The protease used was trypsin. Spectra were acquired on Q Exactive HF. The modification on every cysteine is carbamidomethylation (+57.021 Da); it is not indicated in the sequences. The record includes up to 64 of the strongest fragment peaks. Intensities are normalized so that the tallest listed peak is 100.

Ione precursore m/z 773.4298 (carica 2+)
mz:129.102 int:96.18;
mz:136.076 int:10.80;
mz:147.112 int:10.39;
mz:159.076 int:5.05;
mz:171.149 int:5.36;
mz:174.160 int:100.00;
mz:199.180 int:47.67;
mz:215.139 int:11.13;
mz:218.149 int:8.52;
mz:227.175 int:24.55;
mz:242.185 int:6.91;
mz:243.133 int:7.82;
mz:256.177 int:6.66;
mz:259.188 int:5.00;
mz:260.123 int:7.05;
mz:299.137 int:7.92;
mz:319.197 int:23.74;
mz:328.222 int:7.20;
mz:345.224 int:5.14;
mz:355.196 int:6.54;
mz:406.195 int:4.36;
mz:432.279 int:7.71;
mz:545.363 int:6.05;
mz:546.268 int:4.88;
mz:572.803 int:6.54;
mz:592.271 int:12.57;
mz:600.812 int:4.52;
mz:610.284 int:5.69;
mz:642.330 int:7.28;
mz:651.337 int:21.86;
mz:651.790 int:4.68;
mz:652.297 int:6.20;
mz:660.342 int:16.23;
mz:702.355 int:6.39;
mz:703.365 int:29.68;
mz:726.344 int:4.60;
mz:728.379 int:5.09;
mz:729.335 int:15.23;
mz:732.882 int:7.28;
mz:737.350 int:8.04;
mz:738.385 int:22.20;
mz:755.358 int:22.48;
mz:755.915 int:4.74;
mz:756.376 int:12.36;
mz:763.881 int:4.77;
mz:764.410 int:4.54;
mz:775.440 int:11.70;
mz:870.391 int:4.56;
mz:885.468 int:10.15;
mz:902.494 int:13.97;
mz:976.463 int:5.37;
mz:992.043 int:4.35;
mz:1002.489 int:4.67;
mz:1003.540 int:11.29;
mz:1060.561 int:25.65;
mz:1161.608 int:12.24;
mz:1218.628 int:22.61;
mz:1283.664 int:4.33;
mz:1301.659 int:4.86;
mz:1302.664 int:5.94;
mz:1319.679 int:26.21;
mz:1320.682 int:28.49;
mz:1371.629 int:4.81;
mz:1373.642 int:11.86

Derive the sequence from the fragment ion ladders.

Taking the precursor at m/z 773.4298 with its charge of 2+, we get a neutral mass of 1544.845 Da.

y ions in order from the C-terminus, measured from water plus a proton (19.018):
y1 147.112: +128.094 = K
y2 218.149: +71.037 = A
y3 319.197: +101.048 = T
y4 432.279: +113.082 = L/I
y5 545.363: +113.084 = L/I
y 902.494: +357.131 = residues left unassigned
y 1003.540: +101.046 = T
y 1060.561: +57.021 = G
y 1161.608: +101.047 = T
y 1218.628: +57.020 = G
y 1319.679: +101.051 = T
MH+ minus the last y ion: 226.17 = perhaps L/I + L/I

The b ions, taken from the N-terminus, build up from a proton (1.007):
b2 227.175: +226.168 = perhaps L/I + L/I
b3 328.222: +101.047 = T

These singly charged ions give only part of the sequence: {226.168}TGTGT{357.131}LLTAK. Leu and Ile weigh the same, so both are written L.

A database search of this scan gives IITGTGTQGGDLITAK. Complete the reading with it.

226.168: II, 226.168 by calculation
357.131: QGGD, 357.128 by calculation
Total: 1544.841 Da calculated, 1544.845 Da from the precursor.

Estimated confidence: 99%
Assigned peaks: 129.102 -> y1-H2O, 147.112 -> y1, 199.180 -> a2, 218.149 -> y2, 227.175 -> b2, 260.123 -> internal TGT, 319.197 -> y3, 328.222 -> b3, 432.279 -> y4, 545.363 -> y5, 600.812 -> y13-H2O(2+), 651.337 -> y14-H2O(2+), 660.342 -> y14(2+), 885.468 -> y9-NH3, 902.494 -> y9, 1003.540 -> y10, 1060.561 -> y11, 1161.608 -> y12, 1218.628 -> y13, 1301.659 -> y14-H2O, 1302.664 -> y14-H2O 13C, 1319.679 -> y14, 1320.682 -> y14 13C